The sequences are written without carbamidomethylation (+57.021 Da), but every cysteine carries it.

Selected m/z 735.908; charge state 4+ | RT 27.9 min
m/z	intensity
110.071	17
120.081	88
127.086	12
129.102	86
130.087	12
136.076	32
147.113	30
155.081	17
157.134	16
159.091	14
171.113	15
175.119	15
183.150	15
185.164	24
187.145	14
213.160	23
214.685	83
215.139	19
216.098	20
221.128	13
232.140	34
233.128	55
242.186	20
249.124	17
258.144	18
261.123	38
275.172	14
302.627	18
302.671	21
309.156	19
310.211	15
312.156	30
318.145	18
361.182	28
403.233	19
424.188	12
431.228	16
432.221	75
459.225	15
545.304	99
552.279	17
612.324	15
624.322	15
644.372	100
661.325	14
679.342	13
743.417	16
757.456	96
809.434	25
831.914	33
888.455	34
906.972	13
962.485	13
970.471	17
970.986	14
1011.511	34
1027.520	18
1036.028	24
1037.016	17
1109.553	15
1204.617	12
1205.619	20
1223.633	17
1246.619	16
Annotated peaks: 120.081 (imm(F)), 159.091 (imm(W)), 175.119 (y1), 187.145 (a2), 215.139 (b2), 232.140 (y2), 258.144 (SGI internal), 310.211 (b3-18), 361.182 (y3), 432.221 (y4), 545.304 (y5), 644.372 (y6), 743.417 (b12(2+)), 757.456 (y7), 1027.520 (b18-17(2+)), 1036.028 (b18(2+))
Proposed sequence: ITIKPQTDRWVFPETNSGIIVLAEGR - high, 90%
Explained intensity: 38% | From protein: Adenosylhomocysteinase (LOC100825651, A0A0Q3HJQ0) | Position in protein: 369-394 | Residues whose order the peaks leave open: I1-T2, I3-F12, P13-G18

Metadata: Taxon: Brachypodium distachyon. Recorded for this sample: material: leaf; health: healthy; extract: co-immunoprecipitation eluate, in-gel trypsin digest. The digestion used trypsin. Tandem mass spectra were obtained on Q Exactive HF by means of HCD fragmentation.